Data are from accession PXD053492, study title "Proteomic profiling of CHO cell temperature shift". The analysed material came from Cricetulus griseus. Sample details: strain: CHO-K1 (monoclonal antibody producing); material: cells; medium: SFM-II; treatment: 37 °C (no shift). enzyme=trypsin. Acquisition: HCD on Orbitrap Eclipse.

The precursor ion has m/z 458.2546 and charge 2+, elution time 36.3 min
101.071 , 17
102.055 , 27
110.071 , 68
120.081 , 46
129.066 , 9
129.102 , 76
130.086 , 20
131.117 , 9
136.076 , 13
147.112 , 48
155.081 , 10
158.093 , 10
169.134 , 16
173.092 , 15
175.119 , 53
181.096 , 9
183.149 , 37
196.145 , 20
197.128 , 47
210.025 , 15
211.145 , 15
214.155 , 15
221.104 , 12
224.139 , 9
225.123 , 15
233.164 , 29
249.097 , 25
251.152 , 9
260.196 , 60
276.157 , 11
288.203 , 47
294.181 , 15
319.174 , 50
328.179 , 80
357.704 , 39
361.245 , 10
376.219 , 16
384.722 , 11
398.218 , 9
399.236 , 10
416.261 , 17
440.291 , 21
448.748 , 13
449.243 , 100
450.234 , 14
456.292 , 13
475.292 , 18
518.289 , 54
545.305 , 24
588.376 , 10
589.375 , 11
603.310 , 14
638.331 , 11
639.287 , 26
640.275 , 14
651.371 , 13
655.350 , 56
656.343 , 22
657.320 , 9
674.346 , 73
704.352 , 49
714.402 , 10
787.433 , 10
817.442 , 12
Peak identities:
  101.07 a1
  102.06 Imm-E
  158.09 y1-17
  175.12 y1
  214.16 a2
  224.14 b2-18
  225.12 b2-17
  449.24 prec-18(2+)
  656.34 y5-18
  657.32 y5-17
  674.35 y5
  787.43 y6
Top hit: QLDREVR
ID confidence: 60%
Not ruled out: FLHTEIR - 20%
Another sequence also explains some of the peaks.
Neutral mass: 914.495 Da